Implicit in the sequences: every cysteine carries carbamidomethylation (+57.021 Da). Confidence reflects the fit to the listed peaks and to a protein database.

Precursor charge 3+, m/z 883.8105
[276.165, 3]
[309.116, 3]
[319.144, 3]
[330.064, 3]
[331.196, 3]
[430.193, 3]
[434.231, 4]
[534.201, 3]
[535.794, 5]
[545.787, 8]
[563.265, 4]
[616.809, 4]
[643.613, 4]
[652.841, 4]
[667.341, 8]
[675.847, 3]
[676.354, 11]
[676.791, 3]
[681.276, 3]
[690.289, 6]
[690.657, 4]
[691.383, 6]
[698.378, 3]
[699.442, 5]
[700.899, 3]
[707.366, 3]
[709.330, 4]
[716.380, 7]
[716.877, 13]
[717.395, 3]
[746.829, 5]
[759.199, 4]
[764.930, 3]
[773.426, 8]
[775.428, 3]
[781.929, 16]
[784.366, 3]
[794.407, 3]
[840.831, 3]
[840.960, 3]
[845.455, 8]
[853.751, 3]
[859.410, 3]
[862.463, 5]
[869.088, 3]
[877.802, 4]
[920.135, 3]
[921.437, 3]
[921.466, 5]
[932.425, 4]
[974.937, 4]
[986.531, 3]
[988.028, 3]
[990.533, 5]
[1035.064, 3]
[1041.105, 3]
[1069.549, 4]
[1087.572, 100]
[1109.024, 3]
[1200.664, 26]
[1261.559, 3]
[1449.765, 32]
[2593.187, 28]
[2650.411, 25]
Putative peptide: KLVTGTVYDNTGTVLPGASVLETGTR
Assignment confidence: good, 90%
PTMs: none | Theoretical neutral mass: 2648.4021 Da | Explained intensity: 57% | Backbone bonds with an ion: 11 of 25 | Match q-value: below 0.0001 | Order not shown by the fragments: K1-V7, Y8-G12, G17-A18, L21-E22, T23-G24, T25-R26
Fragment matches: y11 1087.57, b14 1449.77, y12 1200.66, b15²⁺ 781.93, b14-NH3²⁺ 716.88, y6 676.35, b13-NH3²⁺ 667.34, b15-NH3²⁺ 773.43, b14-H2O²⁺ 716.38, y8 862.46, b7 699.44, y10 990.53, precursor-H2O³⁺ 877.80, y11-H2O 1069.55, b12-NH3²⁺ 616.81, y4 434.23, y7 775.43, y14²⁺ 700.90, b13²⁺ 675.85, y2 276.17, b21-H2O²⁺ 1035.06

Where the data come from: This one is from Flavobacterium johnsoniae. The sample: medium: CYE medium. The proteins underwent trypsin digestion. MS used: timsTOF Pro.